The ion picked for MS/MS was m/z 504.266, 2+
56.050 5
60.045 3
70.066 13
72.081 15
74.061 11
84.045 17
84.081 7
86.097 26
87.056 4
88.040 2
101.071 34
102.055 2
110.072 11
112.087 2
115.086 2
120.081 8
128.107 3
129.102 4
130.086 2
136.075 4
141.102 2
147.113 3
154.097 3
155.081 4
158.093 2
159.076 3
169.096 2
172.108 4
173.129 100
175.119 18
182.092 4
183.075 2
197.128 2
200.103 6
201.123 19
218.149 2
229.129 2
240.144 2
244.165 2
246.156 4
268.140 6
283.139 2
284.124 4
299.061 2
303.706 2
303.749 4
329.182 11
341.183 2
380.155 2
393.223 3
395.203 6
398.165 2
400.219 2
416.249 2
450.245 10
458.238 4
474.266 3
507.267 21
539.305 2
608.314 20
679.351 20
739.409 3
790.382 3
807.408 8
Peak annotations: y1 = 175.119; y2 = 246.156; y3 = 393.223; y4 = 450.245; y5 = 507.267; y6 = 608.314; y7 = 679.351; y8 = 807.408; b2 = 201.123; b3 = 329.182; b4 = 400.219; y1-NH3 = 158.093; y2-NH3 = 229.129; y8-NH3 = 790.382; y8-H2O(2+) = 395.203; a1 = 60.045; a2 = 173.129; internal TG = 159.076; internal QA-CO = 172.108; internal QA = 200.103; imm. T = 74.061; imm. Q-NH3 = 84.045; imm. L/I = 86.097; imm. Q = 101.071; imm. R-NH3 = 112.087; imm. F = 120.081
Best candidate: SIQATGGFAR
Confidence in the match: high
Modified residues: none | Chemical formula: C43H70N14O14 | Cleavages seen: 8 of 9 | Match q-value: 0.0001 | Residues the ladder does not order: S1-I2

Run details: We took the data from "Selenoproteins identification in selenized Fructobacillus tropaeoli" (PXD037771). Sampled organism(s): Fructobacillus tropaeoli. Experimental condition: strain: CRL 2034; material: cell-free extract; medium: MRSf; time: 24 h growth; extract: size-exclusion chromatography selenium peak fraction, trypsin digest. The protease here was trypsin. The peptide ions were fragmented by HCD; the mass spectrometer was Q Exactive HF.